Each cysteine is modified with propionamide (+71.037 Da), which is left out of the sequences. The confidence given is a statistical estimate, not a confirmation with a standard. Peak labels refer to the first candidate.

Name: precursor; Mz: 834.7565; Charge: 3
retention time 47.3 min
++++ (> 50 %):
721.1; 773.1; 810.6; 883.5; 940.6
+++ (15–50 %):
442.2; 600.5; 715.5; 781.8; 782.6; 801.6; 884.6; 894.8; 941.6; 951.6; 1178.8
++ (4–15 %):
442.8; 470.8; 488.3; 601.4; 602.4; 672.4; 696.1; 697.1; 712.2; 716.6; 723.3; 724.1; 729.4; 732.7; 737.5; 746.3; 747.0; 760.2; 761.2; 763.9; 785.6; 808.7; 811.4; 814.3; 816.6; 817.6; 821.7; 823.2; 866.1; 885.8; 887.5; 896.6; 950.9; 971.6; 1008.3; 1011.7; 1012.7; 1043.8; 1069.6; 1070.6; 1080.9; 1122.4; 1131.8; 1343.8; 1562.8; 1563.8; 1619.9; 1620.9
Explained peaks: 488.3 [y4] | 602.4 [y5 +N] | 715.5 [y6 +I] | 883.5 [y8 +PA] | 940.6 [y9 +G] | 470.8 [y9^2+] | 1011.7 [y10 +A] | 760.2 [y14^2+] | 808.7 [y15^2+ +P] | 866.1 [y16^2+ +D] | 1080.9 [y21^2+] | 721.1 [y21^3+] | 887.5 [b10] | 746.3 [b15^2+] | 1562.8 [b16 +A] | 781.8 [b16^2+] | 1619.9 [b17 +G] | 810.6 [b17^2+] | 950.9 [b20^2+ +PAI] | 1008.3 [b21^2+ +N] | 1178.8 [b24^2+ +PMI] | 737.5 [b15-H2O^2+] | 773.1 [b16-H2O^2+] | 801.6 [b17-H2O^2+] | 894.8 [y17^2+ or b19^2+] | 1122.4 [b23^2+ or y22-H2O^2+] | 716.6 [y6 M+1] | 884.6 [y8 M+1] | 941.6 [y9 M+1] | 1012.7 [y10 M+1] | 1563.8 [b16 M+1] | 1620.9 [b17 M+1]
Top candidate: AAVTGDTVGDPYKDTAGPAINPMIK
How sure: high, 99%
Competing matches: none in contention
Formula: C109H176N28O37S; Theoretical neutral mass: 2501.2472 Da; Matched intensity: 72%; Backbone bonds with an ion: 11 of 24; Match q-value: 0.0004

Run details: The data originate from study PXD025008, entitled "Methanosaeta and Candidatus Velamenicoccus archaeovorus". Proteins were proteolysed with trypsin. The instrument in this experiment was LTQ Orbitrap Velos; ions were fragmented by CID. Low-resolution MS/MS; allow 0.5 m/z on fragment masses.